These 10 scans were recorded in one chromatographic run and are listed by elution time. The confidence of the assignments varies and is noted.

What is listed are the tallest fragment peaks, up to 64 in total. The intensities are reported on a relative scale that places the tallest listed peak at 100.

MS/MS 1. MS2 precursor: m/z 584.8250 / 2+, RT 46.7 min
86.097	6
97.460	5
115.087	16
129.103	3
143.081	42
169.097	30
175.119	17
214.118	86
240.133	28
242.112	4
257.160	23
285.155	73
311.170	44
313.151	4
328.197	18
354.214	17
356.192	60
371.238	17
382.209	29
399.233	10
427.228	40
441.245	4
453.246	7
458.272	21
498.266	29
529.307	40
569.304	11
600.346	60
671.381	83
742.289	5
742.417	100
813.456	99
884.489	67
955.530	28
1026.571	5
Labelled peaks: 175.12 y_1 +R | 371.24 y_3 +PV | 458.27 y_4 +S | 529.31 y_5 +A | 600.35 y_6 +A | 671.38 y_7 +A | 742.42 y_8 +A | 813.46 y_9 +A | 884.49 y_10 +A | 955.53 y_11 +A | 1026.57 y_12 +A | 143.08 b_2 +AA | 214.12 b_3 +A | 285.16 b_4 +A | 356.19 b_5 +A | 427.23 b_6 +A | 498.27 b_7 +A | 569.30 b_8 +A | 257.16 y_2-NH3 | 354.21 y_3-NH3 | 441.25 y_4-NH3 | 115.09 a_2 | 328.20 a_5 | 399.23 a_6
Suggested sequence: AAAAAAAAAASPVR
Match probability: 99%
Alternatives: -
Chemical formula: C49H85N17O16

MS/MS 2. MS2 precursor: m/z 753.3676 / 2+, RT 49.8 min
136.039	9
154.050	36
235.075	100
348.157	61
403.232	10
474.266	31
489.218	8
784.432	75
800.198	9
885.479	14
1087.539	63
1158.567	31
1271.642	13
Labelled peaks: 403.23 y_5 | 474.27 y_6 +A | 784.43 y_10 | 885.48 y_11 +T | 1087.54 y_13 +SD | 1158.57 y_14 +A | 235.08 b_2 +SM(ox) | 348.16 b_3 +L
Suggested sequence: SM(ox)LASDTPAAAAAGAGK
Match probability: 90%
Alternatives: -
Chemical formula: C61H104N18O24S

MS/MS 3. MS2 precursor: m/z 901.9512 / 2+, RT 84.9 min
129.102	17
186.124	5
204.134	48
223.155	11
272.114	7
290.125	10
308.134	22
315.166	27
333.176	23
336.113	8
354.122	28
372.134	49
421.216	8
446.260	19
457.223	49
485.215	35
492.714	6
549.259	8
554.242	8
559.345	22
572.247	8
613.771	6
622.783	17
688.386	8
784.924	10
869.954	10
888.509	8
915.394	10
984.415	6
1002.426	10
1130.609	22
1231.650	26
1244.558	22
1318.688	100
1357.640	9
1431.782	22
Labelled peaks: 204.13 y_2 +GK | 333.18 y_3 +E | 446.26 y_4 +L | 559.35 y_5 +L | 688.39 y_6 +E | 888.51 y_8 +SL | 1130.61 y_12 | 1231.65 y_13 +T | 1318.69 y_14 +S | 1431.78 y_15 +I | 784.92 y_16 2+ +H | 372.13 b_3 +M(ox)SH | 485.22 b_4 +I | 572.25 b_5 +S | 915.39 b_10 | 1002.43 b_11 +S | 1244.56 b_13 +LE | 622.78 b_13 2+ | 1357.64 b_14 +L | 129.10 y_1-H2O | 186.12 y_2-H2O | 315.17 y_3-H2O | 308.13 b_3-CH4SO | 354.12 b_3-H2O | 421.22 b_4-CH4SO | 554.24 b_5-H2O | 984.42 b_11-H2O | 492.71 b_11-H2O 2+ | 549.26 b_12-H2O 2+ | 613.77 b_13-H2O 2+ | 457.22 a_4 | 869.95 prec-CH4SO 2+
Suggested sequence: M(ox)SHISTGGGASLELLEGK
Match probability: 99%
Alternatives: -
Chemical formula: C75H127N21O28S

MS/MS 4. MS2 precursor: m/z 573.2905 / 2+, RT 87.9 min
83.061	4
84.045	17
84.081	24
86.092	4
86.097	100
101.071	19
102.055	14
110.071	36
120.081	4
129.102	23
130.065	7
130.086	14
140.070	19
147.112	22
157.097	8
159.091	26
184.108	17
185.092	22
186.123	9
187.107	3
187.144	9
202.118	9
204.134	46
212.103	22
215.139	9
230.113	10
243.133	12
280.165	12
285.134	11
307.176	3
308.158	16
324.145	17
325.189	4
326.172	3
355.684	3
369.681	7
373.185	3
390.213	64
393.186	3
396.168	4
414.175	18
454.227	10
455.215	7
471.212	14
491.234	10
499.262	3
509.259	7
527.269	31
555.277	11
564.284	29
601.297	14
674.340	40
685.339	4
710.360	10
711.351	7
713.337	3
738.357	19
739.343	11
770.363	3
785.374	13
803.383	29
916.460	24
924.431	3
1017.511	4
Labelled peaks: 147.11 y_1 +K | 204.13 y_2 +G | 390.21 y_3 +W | 527.27 y_4 +H | 674.34 y_5 +F | 803.38 y_6 +E | 916.46 y_7 +L | 1017.51 y_8 +T | 509.26 y_8 2+ | 230.11 b_2 +QT | 129.10 y_1-H2O | 130.09 y_1-NH3 | 186.12 y_2-H2O | 187.11 y_2-NH3 | 373.19 y_3-NH3 | 785.37 y_6-H2O | 393.19 y_6-H2O 2+ | 212.10 b_2-H2O | 325.19 b_3-H2O | 326.17 b_3-NH3 | 454.23 b_4-H2O | 455.22 b_4-NH3 | 601.30 b_5-H2O | 738.36 b_6-H2O | 739.34 b_6-NH3 | 369.68 b_6-H2O 2+ | 924.43 b_7-H2O | 491.23 b_8-H2O 2+ | 101.07 a_1 | 202.12 a_2 | 564.28 prec-H2O 2+ | 187.14 int(TL-CO) | 215.14 int(TL) | 243.13 int(LE) | 285.13 int(FH) | 324.15 int(HW) | 396.17 int(EFH-H2O) | 414.18 int(EFH) | 471.21 int(FHW) | 84.05 imm. E-H2O | 84.08 imm. K-NH3 | 86.10 imm. L/I | 102.06 imm. E | 110.07 imm. H | 120.08 imm. F | 159.09 imm. W
Suggested sequence: QTLEFHWGK
Match probability: 99%
Alternatives: -
Chemical formula: C54H76N14O14

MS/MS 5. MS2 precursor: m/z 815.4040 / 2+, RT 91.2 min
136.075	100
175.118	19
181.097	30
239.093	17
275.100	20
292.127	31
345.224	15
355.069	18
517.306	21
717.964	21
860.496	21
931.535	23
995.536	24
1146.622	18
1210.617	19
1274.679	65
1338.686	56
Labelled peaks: 175.12 y_1 +R | 345.22 y_3 +GL | 517.31 y_5 +AT | 995.54 y_9 | 1210.62 y_11 +SQ | 1338.69 y_13 +GA | 292.13 b_2 +YQ | 860.50 y_8-CH4SO | 931.54 y_9-CH4SO | 1146.62 y_11-CH4SO | 1274.68 y_13-CH4SO | 275.10 b_2-NH3 | 136.08 imm. Y
Suggested sequence: YQGASQAM(ox)LFATGLR
Match probability: 90%
Alternatives: -
Chemical formula: C71H112N20O22S

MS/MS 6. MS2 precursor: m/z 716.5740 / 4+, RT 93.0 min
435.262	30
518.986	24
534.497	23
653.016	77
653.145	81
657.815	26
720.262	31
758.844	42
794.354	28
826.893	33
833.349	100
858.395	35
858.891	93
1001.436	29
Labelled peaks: 657.82 y_12 2+ | 758.84 y_14 2+ +SD | 794.35 y_15 2+ +A | 858.40 y_17 2+ +GA | 833.35 b_7 | 1001.44 b_9 +PA
Suggested sequence: IM(ox)WADEAPAFGAASDGDGDRNM(ox)VLGHK
Match probability: 60%
Alternatives: something unlisted (40%)

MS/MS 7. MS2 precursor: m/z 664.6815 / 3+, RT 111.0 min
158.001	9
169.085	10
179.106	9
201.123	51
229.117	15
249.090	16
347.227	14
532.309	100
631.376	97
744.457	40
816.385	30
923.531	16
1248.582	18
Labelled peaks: 347.23 y_3 +SLK | 532.31 y_6 +GGA | 631.38 y_7 +V | 744.46 y_8 +L | 229.12 b_2 +DL | 816.39 b_7 | 1248.58 b_11 | 201.12 a_2
Suggested sequence: DLSKQEDIDGFLVGGASLK
Match probability: 90%
Alternatives: -
Chemical formula: C87H142N22O31

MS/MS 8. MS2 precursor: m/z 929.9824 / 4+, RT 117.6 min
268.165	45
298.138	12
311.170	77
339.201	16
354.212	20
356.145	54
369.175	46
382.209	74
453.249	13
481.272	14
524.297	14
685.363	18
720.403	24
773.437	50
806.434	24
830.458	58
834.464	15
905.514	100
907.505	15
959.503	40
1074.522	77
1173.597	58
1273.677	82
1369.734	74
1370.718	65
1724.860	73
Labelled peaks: 773.44 y_7 | 830.46 y_8 +G | 959.50 y_9 +E | 1074.52 y_10 +D | 1173.60 y_11 +V | 1369.73 y_13 +PV | 685.36 y_13 2+ | 1724.86 y_16 +PEE | 311.17 b_4 | 382.21 b_5 +A | 806.43 b_9 | 905.51 b_10 +V | 1273.68 b_14 | 1370.72 b_15 +P | 354.21 a_5 | 268.17 int(APV) | 298.14 int(AEP) | 339.20 int(AAPV) | 356.15 int(PEE) | 369.18 int(PAAE)
Suggested sequence: APAAAPVVEVPAAEPVAAPAAAAPEEPVVDEGPSLESLK
Match probability: 90%
Alternatives: -
Chemical formula: C166H266N40O56

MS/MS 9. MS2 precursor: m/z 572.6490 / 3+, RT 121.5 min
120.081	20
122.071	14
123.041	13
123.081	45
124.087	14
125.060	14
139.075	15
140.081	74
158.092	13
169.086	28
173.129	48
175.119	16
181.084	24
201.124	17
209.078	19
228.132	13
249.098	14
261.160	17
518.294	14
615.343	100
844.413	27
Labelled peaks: 175.12 y_1 +R | 518.29 y_4 +TIE | 615.34 y_5 +P | 844.41 y_7 +ND | 201.12 b_2 +TV | 158.09 y_1-NH3 | 173.13 a_2 | 228.13 int(LN) | 261.16 int(LF) | 120.08 imm. F
Suggested sequence: TVLFLNLANDPTIER
Match probability: 90%
Alternatives: -
Chemical formula: C77H126N20O24

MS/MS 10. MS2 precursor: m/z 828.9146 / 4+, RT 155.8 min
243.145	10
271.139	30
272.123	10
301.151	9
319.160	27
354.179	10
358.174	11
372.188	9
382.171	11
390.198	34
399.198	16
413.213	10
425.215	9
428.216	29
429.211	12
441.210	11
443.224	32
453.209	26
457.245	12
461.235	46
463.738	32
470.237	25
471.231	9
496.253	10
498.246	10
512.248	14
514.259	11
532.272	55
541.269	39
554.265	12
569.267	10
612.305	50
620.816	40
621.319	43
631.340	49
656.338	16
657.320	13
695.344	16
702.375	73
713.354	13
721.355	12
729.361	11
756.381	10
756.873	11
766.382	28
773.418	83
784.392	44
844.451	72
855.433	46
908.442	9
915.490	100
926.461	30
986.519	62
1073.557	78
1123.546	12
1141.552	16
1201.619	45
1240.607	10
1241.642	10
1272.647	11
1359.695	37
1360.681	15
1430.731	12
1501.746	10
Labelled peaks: 319.16 y_3 +GDK | 390.20 y_4 +A | 461.24 y_5 +A | 532.27 y_6 +A | 631.34 y_7 +V | 702.38 y_8 +A | 773.42 y_9 +A | 844.45 y_10 +A | 915.49 y_11 +A | 986.52 y_12 +A | 1073.56 y_13 +S | 1201.62 y_14 +Q | 1272.65 y_15 +A | 1359.70 y_16 +S | 1430.73 y_17 +A | 1501.75 y_18 +A | 271.14 b_4 | 399.20 b_5 +Q | 470.24 b_6 +A | 541.27 b_7 +A | 612.31 b_8 +A | 713.35 b_9 +T | 784.39 b_10 +A | 855.43 b_11 +A | 926.46 b_12 +A | 1141.55 b_14 +SQ | 1240.61 b_15 +V | 301.15 y_3-H2O | 372.19 y_4-H2O | 443.22 y_5-H2O | 514.26 y_6-H2O | 756.38 y_9-NH3 | 382.17 b_5-NH3 | 453.21 b_6-NH3 | 695.34 b_9-H2O | 766.38 b_10-H2O | 908.44 b_12-H2O | 1123.55 b_14-H2O | 243.15 a_4 | 272.12 int(AEA) | 358.17 int(AASQ) | 428.22 int(QVAE)
Suggested sequence: AGAAQAAATAAASQVAEAATGAAASAQSAAAAAVAAAGDK
Match probability: 99%
Alternatives: -
Chemical formula: C135H226N44O53

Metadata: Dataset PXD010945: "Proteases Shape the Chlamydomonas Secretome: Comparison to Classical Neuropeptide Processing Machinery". organism=Chlamydomonas reinhardtii. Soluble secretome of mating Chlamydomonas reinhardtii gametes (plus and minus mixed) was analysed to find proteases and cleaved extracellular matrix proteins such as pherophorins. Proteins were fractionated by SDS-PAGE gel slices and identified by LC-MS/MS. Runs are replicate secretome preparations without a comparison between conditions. Sample details: material: soluble secretome of mating gametes; extract: SDS-PAGE gel slice, tryptic digest. Digest: trypsin. Instrument = Orbitrap Fusion.